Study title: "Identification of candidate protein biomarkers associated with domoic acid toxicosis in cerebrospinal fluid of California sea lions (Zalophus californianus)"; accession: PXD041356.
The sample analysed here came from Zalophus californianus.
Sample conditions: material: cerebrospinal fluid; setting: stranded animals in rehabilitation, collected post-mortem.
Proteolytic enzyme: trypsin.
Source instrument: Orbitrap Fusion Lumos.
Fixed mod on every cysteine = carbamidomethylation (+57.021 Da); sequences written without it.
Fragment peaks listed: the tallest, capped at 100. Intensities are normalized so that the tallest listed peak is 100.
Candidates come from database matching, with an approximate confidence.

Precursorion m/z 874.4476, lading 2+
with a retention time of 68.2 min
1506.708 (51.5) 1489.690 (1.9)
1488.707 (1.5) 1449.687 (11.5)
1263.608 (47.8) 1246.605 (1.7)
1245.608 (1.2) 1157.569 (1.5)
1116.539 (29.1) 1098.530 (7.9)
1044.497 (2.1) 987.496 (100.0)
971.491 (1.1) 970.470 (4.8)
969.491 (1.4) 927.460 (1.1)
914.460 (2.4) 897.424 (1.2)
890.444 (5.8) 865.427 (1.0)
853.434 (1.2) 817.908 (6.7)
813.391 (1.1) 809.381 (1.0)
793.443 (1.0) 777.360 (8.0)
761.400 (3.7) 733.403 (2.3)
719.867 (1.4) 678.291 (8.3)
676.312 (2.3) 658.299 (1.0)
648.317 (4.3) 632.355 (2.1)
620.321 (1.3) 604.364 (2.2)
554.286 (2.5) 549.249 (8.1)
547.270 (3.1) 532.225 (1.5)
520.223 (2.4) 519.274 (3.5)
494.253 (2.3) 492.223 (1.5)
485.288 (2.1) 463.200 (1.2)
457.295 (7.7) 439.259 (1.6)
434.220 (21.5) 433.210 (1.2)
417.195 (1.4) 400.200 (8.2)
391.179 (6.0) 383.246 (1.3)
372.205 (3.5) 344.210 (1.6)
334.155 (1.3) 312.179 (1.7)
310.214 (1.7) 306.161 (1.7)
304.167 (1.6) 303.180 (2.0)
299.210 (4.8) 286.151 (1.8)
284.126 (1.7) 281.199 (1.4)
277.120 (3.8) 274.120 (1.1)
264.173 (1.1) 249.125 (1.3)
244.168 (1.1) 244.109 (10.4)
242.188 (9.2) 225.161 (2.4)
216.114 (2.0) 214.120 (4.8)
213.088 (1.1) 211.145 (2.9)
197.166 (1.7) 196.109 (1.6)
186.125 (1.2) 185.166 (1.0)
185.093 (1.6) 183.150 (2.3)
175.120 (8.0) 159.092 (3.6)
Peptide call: LKGWFEPLVEDMQR
How sure: firm, 99%
Chemical formula: C80H122N20O22S; Monoisotopic mass: 1746.8763 Da; Precursor mass error: +2.5 ppm; Cleavages seen: 13 of 13; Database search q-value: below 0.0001; Protein: Apolipoprotein E (APOE, Q7M2U7); Location: 291-304; Species: Zalophus californianus
Annotation: 159.092 -> Imm-W | 175.120 -> y1 | 183.150 -> internal-PL-CO | 186.125 -> internal-KG | 211.145 -> internal-PL | 216.114 -> internal-GW-CO | 225.161 -> b2-NH3 | 242.188 -> b2 | 244.109 -> internal-GW | 249.125 -> internal-FE-CO | 277.120 -> internal-FE | 281.199 -> b3-H2O | 286.151 -> y2-NH3 | 299.210 -> b3 | 303.180 -> y2 | 306.161 -> internal-WF-CO | 310.214 -> internal-PLV | 334.155 -> internal-WF | 372.205 -> internal-KGW | 391.179 -> internal-GWF | 417.195 -> y3-NH3 | 434.220 -> y3 | 439.259 -> internal-EPLV | 457.295 -> a4 | 463.200 -> internal-WFE | 485.288 -> b4 | 494.253 -> y8^2 | 519.274 -> internal-KGWF | 520.223 -> internal-GWFE | 532.225 -> y4-NH3 | 549.249 -> y4 | 554.286 -> internal-PLVED | 604.364 -> a5 | 632.355 -> b5 | 678.291 -> y5 | 733.403 -> a6 | 761.400 -> b6 | 777.360 -> y6 | 817.908 -> y13^2 | 890.444 -> y7 | 969.491 -> y8-H2O | 970.470 -> y8-NH3 | 987.496 -> y8 | 1098.530 -> y9-H2O | 1116.539 -> y9 | 1245.608 -> y10-H2O | 1246.605 -> y10-H2O 13C | 1263.608 -> y10 | 1449.687 -> y11 | 1488.707 -> y12-H2O | 1489.690 -> y12-NH3 | 1506.708 -> y12